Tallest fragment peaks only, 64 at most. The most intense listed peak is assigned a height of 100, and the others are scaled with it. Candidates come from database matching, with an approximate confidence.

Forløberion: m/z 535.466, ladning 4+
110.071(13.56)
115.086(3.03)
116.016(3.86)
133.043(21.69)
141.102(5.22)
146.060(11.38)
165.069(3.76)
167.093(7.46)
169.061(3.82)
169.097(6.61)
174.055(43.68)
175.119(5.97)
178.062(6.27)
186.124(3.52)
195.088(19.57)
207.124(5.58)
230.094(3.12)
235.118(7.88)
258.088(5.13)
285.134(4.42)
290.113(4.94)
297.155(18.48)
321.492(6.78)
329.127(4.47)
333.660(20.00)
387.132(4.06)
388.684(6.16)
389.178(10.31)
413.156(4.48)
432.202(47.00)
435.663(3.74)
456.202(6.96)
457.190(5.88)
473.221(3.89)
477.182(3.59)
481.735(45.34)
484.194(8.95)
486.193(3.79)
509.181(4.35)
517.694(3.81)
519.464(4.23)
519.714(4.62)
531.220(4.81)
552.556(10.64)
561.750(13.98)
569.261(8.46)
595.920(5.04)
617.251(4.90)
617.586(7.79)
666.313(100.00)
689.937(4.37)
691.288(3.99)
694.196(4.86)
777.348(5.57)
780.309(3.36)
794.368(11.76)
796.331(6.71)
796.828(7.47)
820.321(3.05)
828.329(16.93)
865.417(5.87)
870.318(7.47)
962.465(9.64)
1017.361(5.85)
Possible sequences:
- AW[Dioxidation]GHPC[Carbamidomethyl]EM[Oxidation]C[Carbamidomethyl]PAQPHPC[Carbamidomethyl]R (prob. 85%)
Mods: dioxidation on W2, carbamidomethylation on C6, oxidation on M8, carbamidomethylation on C9 and carbamidomethylation on C16
Calculated monoisotopic mass: 2137.8339 Da
Cleavages seen: 12 of 16
Protein: Fibrillin-1 (Fbn1, A6HPX0)
Location: 216-232
Protein's organism: Rattus norvegicus
Residues the ladder does not order: G3-H4, P5-E7, P15-C16
Matched peaks: 110.071 = Imm-H, 133.043 = Imm-C(cam), 141.102 = PA-28 internal, 167.093 = GH-28 internal, 169.097 = PA internal, 175.119 = y1, 195.088 = GH internal, 207.124 = HP-28 internal, 230.094 = PC[Carbamidomethyl]-28 internal, 235.118 = HP internal, 258.088 = PC[Carbamidomethyl] internal, 285.134 = y4^2, 290.113 = b2, 297.155 = PAQ internal, 321.492 = y8^3, 329.127 = b3-18, 333.660 = y5^2, 387.132 = PC[Carbamidomethyl]E internal, 389.178 = y6-17^2, 413.156 = W[Dioxidation]GH internal, 432.202 = y3, 435.663 = b7^2, 456.202 = a4, 473.221 = y8-17^2, 481.735 = y8^2, 484.194 = b4, 509.181 = b8^2, 519.464 = p-64^4, 519.714 = p-64^4+i, 552.556 = y13^3, 561.750 = y9^2, 569.261 = y4, 617.251 = y15^3, 617.586 = y15^3+i, 666.313 = y5, 689.937 = y16^3, 694.196 = PC[Carbamidomethyl]EM[Oxidation]C[Carbamidomethyl] internal, 777.348 = y6-17, 794.368 = y6, 796.331 = y13-64^2, 796.828 = y13-64^2+i, 828.329 = y13^2, 865.417 = y7, 870.318 = b7, 962.465 = y8, 1017.361 = b8

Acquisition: Derived from Rattus norvegicus. Sample details: material: decellularized polycaprolactone fiber reinforced biotube. Protease used: trypsin. Mass spectrometer Orbitrap Fusion, fragmentation HCD.